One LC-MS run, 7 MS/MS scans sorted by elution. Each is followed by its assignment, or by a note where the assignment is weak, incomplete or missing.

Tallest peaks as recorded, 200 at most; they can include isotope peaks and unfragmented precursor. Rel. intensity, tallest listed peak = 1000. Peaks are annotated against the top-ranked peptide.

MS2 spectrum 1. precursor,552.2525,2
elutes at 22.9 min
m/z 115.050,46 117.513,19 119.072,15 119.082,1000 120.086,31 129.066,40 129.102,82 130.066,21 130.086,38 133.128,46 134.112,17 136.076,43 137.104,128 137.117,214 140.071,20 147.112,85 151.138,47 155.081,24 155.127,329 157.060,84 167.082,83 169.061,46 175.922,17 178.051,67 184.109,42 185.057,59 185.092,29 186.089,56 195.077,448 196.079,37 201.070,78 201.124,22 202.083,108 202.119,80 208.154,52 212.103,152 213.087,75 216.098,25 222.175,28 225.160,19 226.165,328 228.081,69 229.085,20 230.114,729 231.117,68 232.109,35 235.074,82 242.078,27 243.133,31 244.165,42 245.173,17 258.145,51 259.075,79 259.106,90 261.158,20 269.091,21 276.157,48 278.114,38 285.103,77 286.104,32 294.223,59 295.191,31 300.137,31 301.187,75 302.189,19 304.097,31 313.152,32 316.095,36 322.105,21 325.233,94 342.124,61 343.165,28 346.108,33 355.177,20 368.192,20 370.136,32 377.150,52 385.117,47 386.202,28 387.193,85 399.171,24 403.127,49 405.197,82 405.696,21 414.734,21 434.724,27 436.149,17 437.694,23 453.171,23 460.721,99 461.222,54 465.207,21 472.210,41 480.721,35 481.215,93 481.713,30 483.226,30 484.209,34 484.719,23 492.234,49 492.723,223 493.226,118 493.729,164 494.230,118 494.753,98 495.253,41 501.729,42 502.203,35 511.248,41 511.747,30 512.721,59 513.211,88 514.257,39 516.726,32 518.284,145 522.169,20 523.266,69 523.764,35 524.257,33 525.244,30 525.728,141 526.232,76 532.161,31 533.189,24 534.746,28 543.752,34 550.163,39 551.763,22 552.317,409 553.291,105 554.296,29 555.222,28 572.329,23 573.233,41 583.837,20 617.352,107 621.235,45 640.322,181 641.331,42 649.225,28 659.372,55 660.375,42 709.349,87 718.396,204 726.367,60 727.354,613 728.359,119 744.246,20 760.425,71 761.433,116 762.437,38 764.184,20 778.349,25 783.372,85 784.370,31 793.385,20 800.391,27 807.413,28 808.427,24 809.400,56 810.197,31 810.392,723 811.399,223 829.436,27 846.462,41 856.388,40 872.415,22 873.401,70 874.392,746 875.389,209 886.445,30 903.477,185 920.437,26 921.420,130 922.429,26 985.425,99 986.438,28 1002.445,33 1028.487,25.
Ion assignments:
- 874.392: y7
- 230.114: b2
- 810.392: y7-CH4SO
- 727.354: y6
- 155.127: y1
- 226.165: y2
- 811.399: y7-CH4SO M+1
- 492.723: y8-H2O++
- 137.117: y1-H2O
- 875.389: y7 M+1
- 640.322: y5
- 212.103: b2-H2O
- 728.359: y6 M+1
- 493.226: y8-H2O++ M+1
- 985.425: y8-NH3
- 325.233: y3
- 709.349: y6-H2O
- 202.119: a2
- 213.087: b2-NH3
- 231.117: b2 M+1
- 377.150: b3
- 208.154: y2-H2O
- 403.127: internal SSC[+125.0477]
- 385.117: internal SSC[+125.0477]-H2O
- 641.331: y5 M+1
- 501.729: y8++
- 856.388: y7-H2O
- 550.163: internal M[+15.9949]SSC[+125.0477]
- 1002.445: y8
- 313.152: b3-CH4SO
- 304.097: internal M[+15.9949]SS-H2O
- 399.171: internal C[+125.0477]VA
- 322.105: internal M[+15.9949]SS
- 355.177: y6-H2O++
Candidate peptides: {"TQM[+15.9949]SSC[+125.0477]VAK[+8.0142]": 0.90}
Protein's organism: Homo sapiens
Measured neutral mass: 1102.490 Da

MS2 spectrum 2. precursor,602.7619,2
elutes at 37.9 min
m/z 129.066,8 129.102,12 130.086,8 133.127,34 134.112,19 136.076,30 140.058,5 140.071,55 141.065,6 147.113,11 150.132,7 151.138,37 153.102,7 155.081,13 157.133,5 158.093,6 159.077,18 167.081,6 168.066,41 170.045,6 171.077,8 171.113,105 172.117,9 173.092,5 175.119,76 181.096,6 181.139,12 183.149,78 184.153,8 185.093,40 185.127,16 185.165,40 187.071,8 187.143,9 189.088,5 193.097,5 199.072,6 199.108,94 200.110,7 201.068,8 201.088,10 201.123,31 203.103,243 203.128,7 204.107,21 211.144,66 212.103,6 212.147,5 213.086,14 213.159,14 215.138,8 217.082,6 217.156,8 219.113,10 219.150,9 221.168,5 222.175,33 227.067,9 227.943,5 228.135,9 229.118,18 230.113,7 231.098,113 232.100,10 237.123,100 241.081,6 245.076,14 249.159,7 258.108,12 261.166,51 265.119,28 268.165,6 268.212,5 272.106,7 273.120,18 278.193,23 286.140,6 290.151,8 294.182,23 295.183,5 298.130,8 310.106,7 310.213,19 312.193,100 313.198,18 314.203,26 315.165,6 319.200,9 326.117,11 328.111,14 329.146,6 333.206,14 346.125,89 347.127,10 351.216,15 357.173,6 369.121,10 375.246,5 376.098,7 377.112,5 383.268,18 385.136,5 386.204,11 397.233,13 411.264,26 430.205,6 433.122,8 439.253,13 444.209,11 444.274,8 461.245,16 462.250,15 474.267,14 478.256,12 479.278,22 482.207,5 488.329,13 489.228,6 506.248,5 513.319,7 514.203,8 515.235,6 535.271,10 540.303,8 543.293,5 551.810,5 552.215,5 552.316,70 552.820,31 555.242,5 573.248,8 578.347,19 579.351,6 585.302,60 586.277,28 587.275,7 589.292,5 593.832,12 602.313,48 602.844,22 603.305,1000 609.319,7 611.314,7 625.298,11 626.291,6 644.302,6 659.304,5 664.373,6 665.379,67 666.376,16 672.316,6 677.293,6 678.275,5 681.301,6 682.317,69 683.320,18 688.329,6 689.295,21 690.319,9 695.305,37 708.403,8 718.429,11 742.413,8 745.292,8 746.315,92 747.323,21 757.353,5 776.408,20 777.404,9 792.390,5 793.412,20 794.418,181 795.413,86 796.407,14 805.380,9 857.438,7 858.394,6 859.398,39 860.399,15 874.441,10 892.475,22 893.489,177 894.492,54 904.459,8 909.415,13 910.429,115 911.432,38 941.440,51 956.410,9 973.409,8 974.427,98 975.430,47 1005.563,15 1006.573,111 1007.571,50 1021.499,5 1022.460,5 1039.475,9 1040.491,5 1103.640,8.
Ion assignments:
- 203.103: a2
- 910.429: y7-CH4SO
- 231.098: b2
- 974.427: y7
- 746.315: y5
- 346.125: b3
- 682.317: y5-CH4SO
- 975.430: y7 M+1
- 859.398: y6
- 911.432: y7-CH4SO M+1
- 151.138: y1
- 133.127: y1-H2O
- 136.076: imm(Y)
- 314.203: y2
- 689.295: y4
- 204.107: a2 M+1
- 747.323: y5 M+1
- 134.112: y1-NH3
- 683.320: y5-CH4SO M+1
- 860.399: y6 M+1
- 328.111: b3-H2O
- 213.086: b2-H2O
- 444.209: y3-NH3
- 625.298: y4-CH4SO
- 232.100: b2 M+1
- 347.127: b3 M+1
- 956.410: y7-H2O
- 1039.475: y8-CH4SO
- 433.122: internal GC[+125.0477]M[+15.9949]
- 430.205: y6++
- 286.140: internal DLG
Candidate peptides: {"TEDLGC[+125.0477]M[+15.9949]YK[+4.0251]": 0.90}
Protein's organism: Homo sapiens
Measured neutral mass: 1203.509 Da

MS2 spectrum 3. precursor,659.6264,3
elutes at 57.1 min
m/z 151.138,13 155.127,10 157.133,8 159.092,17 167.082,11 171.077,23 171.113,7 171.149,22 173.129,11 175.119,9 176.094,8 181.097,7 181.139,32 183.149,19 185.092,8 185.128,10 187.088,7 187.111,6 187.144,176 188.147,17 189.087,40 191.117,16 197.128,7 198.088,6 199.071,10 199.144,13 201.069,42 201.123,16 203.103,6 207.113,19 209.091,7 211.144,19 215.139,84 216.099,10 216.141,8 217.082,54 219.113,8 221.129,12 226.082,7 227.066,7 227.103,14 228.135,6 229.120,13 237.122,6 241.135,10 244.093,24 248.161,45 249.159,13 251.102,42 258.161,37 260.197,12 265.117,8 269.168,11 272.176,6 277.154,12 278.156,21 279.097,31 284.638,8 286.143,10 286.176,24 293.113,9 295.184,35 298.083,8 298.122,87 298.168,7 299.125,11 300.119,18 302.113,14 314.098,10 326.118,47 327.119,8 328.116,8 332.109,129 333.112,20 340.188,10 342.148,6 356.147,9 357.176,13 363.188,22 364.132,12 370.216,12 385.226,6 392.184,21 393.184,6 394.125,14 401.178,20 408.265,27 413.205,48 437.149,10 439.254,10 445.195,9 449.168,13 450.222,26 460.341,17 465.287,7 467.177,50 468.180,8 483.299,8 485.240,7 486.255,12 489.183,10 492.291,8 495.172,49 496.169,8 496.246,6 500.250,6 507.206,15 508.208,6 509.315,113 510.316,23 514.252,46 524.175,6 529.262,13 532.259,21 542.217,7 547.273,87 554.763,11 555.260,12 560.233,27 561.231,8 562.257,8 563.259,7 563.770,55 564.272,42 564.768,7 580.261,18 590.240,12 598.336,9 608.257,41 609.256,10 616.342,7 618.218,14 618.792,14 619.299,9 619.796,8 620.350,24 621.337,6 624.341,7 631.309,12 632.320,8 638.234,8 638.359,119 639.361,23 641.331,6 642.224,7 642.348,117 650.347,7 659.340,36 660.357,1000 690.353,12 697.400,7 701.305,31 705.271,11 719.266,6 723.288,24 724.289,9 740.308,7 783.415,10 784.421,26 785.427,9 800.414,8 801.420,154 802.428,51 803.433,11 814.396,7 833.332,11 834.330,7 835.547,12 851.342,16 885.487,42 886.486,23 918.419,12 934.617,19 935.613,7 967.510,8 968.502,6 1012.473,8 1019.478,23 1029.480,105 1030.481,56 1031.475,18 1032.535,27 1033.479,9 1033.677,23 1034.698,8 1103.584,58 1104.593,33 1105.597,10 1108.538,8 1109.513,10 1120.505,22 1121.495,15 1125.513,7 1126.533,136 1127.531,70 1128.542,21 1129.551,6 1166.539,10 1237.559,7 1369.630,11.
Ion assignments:
- 801.420: y6
- 1126.533: y8
- 332.109: b3
- 638.359: y5
- 509.315: y4
- 1029.480: y7
- 1127.531: y8 M+1
- 1030.481: y7 M+1
- 563.770: y8++
- 217.082: b2
- 802.428: y6 M+1
- 467.177: a4
- 495.172: b4
- 564.272: y8++ M+1
- 608.257: b5
- 189.087: a2
- 295.184: y2
- 181.139: y1
- 408.265: y3
- 620.350: y5-H2O
- 723.288: b6
- 510.316: y4 M+1
- 639.361: y5 M+1
- 278.156: y2-NH3
- 392.184: internal DYL
- 1128.542: y8 M+2
- 333.112: b3 M+1
- 580.261: a5
- 1031.475: y7 M+2
- 851.342: b7
- 507.206: internal DDYL
- 618.792: y9-H2O++
- 394.125: internal DDY
- 357.176: internal LDQ
- 590.240: b5-H2O
- 555.260: y8-NH3++
- 803.433: y6 M+2
- 554.763: y8-H2O++
- 705.271: b6-H2O
- 833.332: b7-H2O
- 1369.630: y10
- 314.098: b3-H2O
- 609.256: b5 M+1
- 1109.513: y8-NH3
- 199.071: b2-H2O
- 783.415: y6-H2O
- 489.183: internal PC[+125.0477]Y
- 619.299: y9-H2O++ M+1
- 724.289: b6 M+1
- 468.180: a4 M+1
- 492.291: y4-NH3
- 619.796: y9-H2O++ M+2
- 1237.559: y9-NH3
- 834.330: b7-H2O M+1
- 621.337: y5-NH3
- 1129.551: y8 M+3
- 393.184: internal DYL M+1
- 508.208: internal DDYL M+1
Candidate peptides: {"TDDYLDQPC[+125.0477]YETINR[+6.0201]": 0.90}
Protein's organism: Homo sapiens
Measured neutral mass: 1975.857 Da

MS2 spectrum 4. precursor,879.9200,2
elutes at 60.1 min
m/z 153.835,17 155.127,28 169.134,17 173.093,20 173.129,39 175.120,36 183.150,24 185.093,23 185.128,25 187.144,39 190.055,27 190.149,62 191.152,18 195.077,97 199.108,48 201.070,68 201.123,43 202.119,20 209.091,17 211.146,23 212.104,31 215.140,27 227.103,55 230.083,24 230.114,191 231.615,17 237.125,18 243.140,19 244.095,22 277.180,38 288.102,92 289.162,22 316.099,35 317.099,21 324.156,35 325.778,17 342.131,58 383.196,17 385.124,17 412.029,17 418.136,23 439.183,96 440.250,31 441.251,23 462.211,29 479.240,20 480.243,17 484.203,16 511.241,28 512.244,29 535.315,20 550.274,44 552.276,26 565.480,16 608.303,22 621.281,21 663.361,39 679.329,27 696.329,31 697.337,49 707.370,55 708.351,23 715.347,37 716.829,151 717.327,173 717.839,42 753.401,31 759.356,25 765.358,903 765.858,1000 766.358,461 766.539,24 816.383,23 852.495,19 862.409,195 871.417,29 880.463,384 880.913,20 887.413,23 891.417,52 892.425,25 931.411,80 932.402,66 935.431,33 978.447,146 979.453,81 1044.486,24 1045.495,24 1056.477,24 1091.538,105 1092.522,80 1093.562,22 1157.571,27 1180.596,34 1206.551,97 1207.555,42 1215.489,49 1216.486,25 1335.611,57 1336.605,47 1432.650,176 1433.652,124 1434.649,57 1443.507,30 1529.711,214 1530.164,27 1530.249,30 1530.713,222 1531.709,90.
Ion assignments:
- 765.858: y12++ M+1
- 765.358: y12++
- 766.358: y12++ M+2
- 1530.713: y12 M+1
- 1529.711: y12
- 230.114: b2
- 1432.650: y11
- 717.327: y11++ M+1
- 716.829: y11++
- 978.447: y7
- 1433.652: y11 M+1
- 1091.538: y8
- 1206.551: y9
- 439.183: internal PPED
- 1531.709: y12 M+2
- 979.453: y7 M+1
- 342.131: internal PED
- 1434.649: y11 M+2
- 1335.611: y10
- 891.417: y6
- 1336.605: y10 M+1
- 550.274: y4
- 1207.555: y9 M+1
- 663.361: y5
- 175.120: y1
- 324.156: internal PPE
- 212.104: b2-H2O
- 462.211: y3-NH3
- 892.425: y6 M+1
- 289.162: y2
- 479.240: y3
- 202.119: a2
Candidate peptides: {"TQPPEDISC[+125.0477]IAW[+3.9949]NR": 0.40}
Measured neutral mass: 1757.825 Da

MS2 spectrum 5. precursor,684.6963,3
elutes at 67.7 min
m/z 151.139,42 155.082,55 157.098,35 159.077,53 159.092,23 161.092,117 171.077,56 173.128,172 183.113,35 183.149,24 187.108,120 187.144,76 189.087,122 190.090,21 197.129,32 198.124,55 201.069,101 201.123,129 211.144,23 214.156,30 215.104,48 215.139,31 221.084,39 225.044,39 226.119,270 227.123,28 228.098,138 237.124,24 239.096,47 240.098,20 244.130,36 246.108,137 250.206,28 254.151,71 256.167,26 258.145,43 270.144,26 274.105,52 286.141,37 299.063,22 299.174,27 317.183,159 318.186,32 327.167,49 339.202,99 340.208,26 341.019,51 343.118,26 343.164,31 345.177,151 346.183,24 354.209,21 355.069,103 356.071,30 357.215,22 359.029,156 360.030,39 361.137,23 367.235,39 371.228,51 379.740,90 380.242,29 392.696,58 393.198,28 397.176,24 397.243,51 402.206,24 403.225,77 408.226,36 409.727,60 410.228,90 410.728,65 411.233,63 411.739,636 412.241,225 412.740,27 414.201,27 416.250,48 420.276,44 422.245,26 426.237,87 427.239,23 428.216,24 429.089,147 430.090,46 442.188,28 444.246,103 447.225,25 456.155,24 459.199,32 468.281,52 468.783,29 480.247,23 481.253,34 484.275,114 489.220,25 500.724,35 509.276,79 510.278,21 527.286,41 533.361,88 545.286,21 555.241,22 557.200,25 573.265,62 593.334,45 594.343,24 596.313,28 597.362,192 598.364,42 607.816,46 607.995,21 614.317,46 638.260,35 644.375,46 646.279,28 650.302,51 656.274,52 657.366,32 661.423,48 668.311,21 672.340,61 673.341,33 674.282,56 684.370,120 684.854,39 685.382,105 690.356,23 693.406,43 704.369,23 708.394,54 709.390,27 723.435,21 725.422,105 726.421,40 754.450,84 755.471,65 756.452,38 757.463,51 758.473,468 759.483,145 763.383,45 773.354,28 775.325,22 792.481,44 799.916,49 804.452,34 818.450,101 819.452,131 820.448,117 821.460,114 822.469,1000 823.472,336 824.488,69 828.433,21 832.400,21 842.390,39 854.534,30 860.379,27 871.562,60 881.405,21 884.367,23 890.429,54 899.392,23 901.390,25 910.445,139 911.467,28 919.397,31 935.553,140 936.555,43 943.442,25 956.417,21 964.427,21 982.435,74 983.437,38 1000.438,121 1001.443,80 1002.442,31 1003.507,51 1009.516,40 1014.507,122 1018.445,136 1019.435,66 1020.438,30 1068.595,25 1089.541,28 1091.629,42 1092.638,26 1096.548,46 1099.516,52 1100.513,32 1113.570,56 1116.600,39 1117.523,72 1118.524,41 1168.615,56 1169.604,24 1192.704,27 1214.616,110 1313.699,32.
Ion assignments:
- 822.469: y7
- 411.739: y7++
- 758.473: y7-CH4SO
- 823.472: y7 M+1
- 226.119: internal PQ
- 412.241: y7++ M+1
- 597.362: y5
- 173.128: internal VT-CO
- 317.183: a4
- 345.177: b4
- 759.483: y7-CH4SO M+1
- 935.553: y8
- 228.098: b3-H2O
- 246.108: b3
- 1018.445: b10
- 201.123: internal VT
- 189.087: b2
- 1000.438: b10-H2O
- 161.092: a2
- 484.275: y4
- 725.422: y6
- 444.246: b5
- 339.202: internal LPQ
- 379.740: y7-CH4SO++
- 533.361: y5-CH4SO
- 426.237: b5-H2O
- 1001.443: b10-H2O M+1
- 403.225: y7-NH3++
- 1117.523: b11
- 672.340: internal PQLSM[+15.9949]V
- 871.562: y8-CH4SO
- 171.077: b2-H2O
- 198.124: internal PQ-CO
- 708.394: y6-NH3
- 159.077: internal TG
- 1099.516: b11-H2O
- 468.281: y8++
- 397.243: y3
- 371.228: internal TGVL
- 327.167: b4-H2O
- 661.423: y6-CH4SO
- 416.250: a5
- 614.317: b7-H2O
- 420.276: y4-CH4SO
- 258.145: internal TGV
- 936.555: y8 M+1
- 598.364: y5 M+1
- 151.139: y1
- 527.286: b6-H2O
- 1118.524: b11 M+1
- 726.421: y6 M+1
- 367.235: internal GVLP
- 244.130: internal SGV
- 183.113: internal VT-H2O
- 157.098: internal GV
- 804.452: y7-H2O
- 673.341: internal PQLSM[+15.9949]V M+1
- 318.186: a4 M+1
- 1100.513: b11-H2O M+1
- 1002.442: b10-H2O M+2
- 380.242: y7-CH4SO++ M+1
- 468.783: y8++ M+1
- 227.123: internal PQ M+1
- 250.206: y2
- 412.740: y7++ M+2
- 860.379: b8
- 1192.704: y11
- 340.208: internal LPQ M+1
- 256.167: internal GVV
- 447.225: internal LSM[+15.9949]V
- 346.183: b4 M+1
- 183.149: internal LP-CO
- 427.239: b5-H2O M+1
- 211.144: internal LP
- 357.215: internal GVVT
- 190.090: b2 M+1
- 354.209: y6-H2O++
Candidate peptides: {"TSGVVTSC[+125.0477]TGVLPQLSM[+15.9949]VK[+4.0251]": 0.90}
Protein's organism: Homo sapiens
Measured neutral mass: 2051.067 Da

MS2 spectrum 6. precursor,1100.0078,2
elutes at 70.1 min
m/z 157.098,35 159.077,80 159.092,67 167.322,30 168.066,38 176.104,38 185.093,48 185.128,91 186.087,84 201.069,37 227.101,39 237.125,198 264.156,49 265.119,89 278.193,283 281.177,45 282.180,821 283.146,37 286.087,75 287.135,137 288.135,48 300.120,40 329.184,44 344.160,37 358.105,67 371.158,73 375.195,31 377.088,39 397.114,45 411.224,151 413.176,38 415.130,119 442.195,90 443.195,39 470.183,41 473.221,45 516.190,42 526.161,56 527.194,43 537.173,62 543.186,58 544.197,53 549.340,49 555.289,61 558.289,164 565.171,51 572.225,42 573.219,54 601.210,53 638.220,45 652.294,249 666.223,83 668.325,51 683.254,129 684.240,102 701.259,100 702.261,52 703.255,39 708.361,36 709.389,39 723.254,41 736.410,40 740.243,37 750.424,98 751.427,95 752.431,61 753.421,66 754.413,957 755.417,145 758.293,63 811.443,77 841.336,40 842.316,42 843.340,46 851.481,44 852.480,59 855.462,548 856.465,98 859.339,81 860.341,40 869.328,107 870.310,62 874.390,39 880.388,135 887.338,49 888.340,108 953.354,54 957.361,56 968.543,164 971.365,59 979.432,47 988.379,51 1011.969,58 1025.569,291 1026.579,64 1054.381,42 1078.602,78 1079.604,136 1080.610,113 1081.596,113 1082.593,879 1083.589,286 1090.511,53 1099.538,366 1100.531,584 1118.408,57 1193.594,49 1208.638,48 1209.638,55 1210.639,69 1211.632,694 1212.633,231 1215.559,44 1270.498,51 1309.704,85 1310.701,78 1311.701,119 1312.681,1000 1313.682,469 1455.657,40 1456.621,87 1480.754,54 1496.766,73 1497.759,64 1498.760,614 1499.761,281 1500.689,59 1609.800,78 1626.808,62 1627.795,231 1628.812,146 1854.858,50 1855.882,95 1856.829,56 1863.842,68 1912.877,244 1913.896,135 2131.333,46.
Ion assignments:
- 1312.681: y12
- 754.413: y6
- 1082.593: y10
- 282.180: y2
- 1211.632: y11
- 1498.760: y13
- 855.462: y7
- 1313.682: y12 M+1
- 1025.569: y9
- 1083.589: y10 M+1
- 1499.761: y13 M+1
- 1912.877: y16
- 1212.633: y11 M+1
- 1627.795: y14
- 968.543: y8
- 558.289: y4
- 411.224: y3
- 755.417: y6 M+1
- 287.135: b3
- 1913.896: y16 M+1
- 683.254: b6-H2O
- 415.130: internal GC[+125.0477]E
- 869.328: b7-H2O
- 684.240: b6-NH3
- 701.259: b6
- 856.465: y7 M+1
- 185.128: y1
- 186.087: internal GQ
- 859.339: a7
- 159.077: b2
- 1609.800: y14-H2O
- 286.087: internal GC[+125.0477]
- 358.105: internal C[+125.0477]E
- 159.092: imm(W)
- 1026.579: y9 M+1
- 870.310: b7-NH3
- 971.365: b8-NH3
- 1011.969: y17-H2O++
- 543.186: internal QGC[+125.0477]E
- 1480.754: y13-H2O
- 601.210: internal GC[+125.0477]EW
- 702.261: b6 M+1
- 988.379: b8
- 887.338: b7
- 288.135: internal WT
- 329.184: internal GGIT
- 736.410: y6-H2O
- 860.341: a7 M+1
- 227.101: internal EP
- 344.160: b4
Candidate peptides: {"TGQGC[+125.0477]EWTEGGITPVFEPR[+10.0083]": 0.90}
Protein's organism: Homo sapiens
Measured neutral mass: 2198.001 Da

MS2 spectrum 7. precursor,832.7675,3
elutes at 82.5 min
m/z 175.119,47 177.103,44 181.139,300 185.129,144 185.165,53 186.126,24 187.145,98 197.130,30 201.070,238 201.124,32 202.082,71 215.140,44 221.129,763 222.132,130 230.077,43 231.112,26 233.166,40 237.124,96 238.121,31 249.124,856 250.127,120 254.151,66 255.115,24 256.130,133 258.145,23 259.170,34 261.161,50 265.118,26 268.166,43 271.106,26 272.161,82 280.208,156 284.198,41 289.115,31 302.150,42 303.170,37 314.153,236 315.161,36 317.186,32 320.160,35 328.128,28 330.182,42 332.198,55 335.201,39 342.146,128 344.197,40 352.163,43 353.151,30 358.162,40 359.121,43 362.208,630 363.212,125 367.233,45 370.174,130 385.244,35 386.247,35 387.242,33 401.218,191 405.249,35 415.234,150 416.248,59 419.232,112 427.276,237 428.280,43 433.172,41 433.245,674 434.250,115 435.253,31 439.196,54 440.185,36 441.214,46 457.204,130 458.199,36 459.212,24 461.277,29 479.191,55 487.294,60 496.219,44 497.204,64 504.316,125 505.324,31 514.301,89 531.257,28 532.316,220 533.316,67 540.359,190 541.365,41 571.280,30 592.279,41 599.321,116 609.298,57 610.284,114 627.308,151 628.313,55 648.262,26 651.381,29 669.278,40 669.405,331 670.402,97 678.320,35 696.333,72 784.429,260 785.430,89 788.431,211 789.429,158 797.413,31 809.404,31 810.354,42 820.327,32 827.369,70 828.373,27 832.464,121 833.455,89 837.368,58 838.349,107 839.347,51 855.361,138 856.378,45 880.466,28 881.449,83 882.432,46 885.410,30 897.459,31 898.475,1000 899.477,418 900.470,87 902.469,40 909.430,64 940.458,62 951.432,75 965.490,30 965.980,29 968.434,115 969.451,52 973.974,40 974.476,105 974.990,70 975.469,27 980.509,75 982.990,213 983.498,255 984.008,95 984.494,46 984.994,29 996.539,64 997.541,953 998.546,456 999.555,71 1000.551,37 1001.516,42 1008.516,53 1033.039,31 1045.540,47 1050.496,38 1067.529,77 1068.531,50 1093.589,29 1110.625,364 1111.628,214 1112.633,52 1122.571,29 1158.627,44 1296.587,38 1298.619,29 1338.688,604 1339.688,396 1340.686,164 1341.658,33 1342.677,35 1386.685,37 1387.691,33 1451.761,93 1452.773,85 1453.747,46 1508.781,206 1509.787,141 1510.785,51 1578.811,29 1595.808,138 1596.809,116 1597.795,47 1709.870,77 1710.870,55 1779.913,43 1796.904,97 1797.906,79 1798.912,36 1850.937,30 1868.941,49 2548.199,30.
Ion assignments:
- 898.475: y7
- 997.541: y8
- 249.124: b2
- 221.129: a2
- 433.245: b4
- 362.208: b3
- 1338.688: y10
- 998.546: y8 M+1
- 899.477: y7 M+1
- 1339.688: y10 M+1
- 1110.625: y9
- 669.405: y5
- 181.139: y1
- 784.429: y6
- 983.498: y17++ M+1
- 427.276: y3
- 314.153: internal LC[+125.0477]-CO
- 532.316: b5
- 1111.628: y9 M+1
- 982.990: y17++
- 1508.781: y12
- 540.359: y4
- 1340.686: y10 M+2
- 280.208: y2
- 415.234: b4-H2O
- 185.129: internal IA
- 1509.787: y12 M+1
- 1595.808: y13
- 256.130: internal PAS
- 222.132: a2 M+1
- 457.204: internal PASNS
- 370.174: internal PASN
- 342.146: internal LC[+125.0477]
- 363.212: b3 M+1
- 504.316: a5
- 250.127: b2 M+1
- 1596.809: y13 M+1
- 434.250: b4 M+1
- 974.476: y17-NH3++
- 670.402: y5 M+1
- 1796.904: y15
- 984.008: y17++ M+2
- 1451.761: y11
- 514.301: b5-H2O
- 785.430: y6 M+1
- 1452.773: y11 M+1
- 881.449: y7-NH3
- 1797.906: y15 M+1
- 1709.870: y14
- 980.509: y8-NH3
- 202.082: internal SN
- 999.555: y8 M+2
- 533.316: b5 M+1
- 332.198: internal FIA
- 1710.870: y14 M+1
- 1112.633: y9 M+2
- 1510.785: y12 M+2
- 261.161: internal FI
- 1045.540: b11
- 441.214: internal C[+125.0477]IV
- 1158.627: b12
- 230.077: internal ND
- 268.166: internal AVP
- 359.121: internal NDE
- 428.280: y3 M+1
- 284.198: internal IAV
- 541.365: y4 M+1
- 344.197: b3-H2O
- 358.162: internal DEL
- 233.166: internal FI-CO
- 973.974: y17-H2O++
- 335.201: y5++
- 1000.551: y8 M+3
- 1386.685: b13
- 1798.912: y15 M+2
- 405.249: a4
- 1387.691: b13 M+1
- 435.253: b4 M+2
- 289.115: internal SNS
- 197.130: internal VP
- 1850.937: y16-NH3
- 1093.589: y9-NH3
- 1578.811: y13-NH3
- 880.466: y7-H2O
- 271.106: internal SNS-H2O
- 231.112: b2-H2O
- 258.145: internal SGL
Candidate peptides: {"TFIAVPASNSGLC[+125.0477]IVNDELFVR[+6.0201]": 0.90}
Protein's organism: Homo sapiens
Measured neutral mass: 2495.281 Da

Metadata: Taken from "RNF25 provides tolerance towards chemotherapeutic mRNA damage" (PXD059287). The biological material was derived from Homo sapiens. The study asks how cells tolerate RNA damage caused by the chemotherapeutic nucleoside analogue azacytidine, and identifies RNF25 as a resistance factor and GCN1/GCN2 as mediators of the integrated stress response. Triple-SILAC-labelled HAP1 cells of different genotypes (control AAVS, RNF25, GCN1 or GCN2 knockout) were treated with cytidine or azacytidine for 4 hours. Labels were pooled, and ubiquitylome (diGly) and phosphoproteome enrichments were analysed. The sample: strain: HAP1; material: cells; dose: 5 µM; time: 4 hours; extract: diGly (ubiquitin remnant) peptide enrichment. Enzyme used for proteolysis: trypsin. Which instrument and fragmentation? Q Exactive Plus and HCD.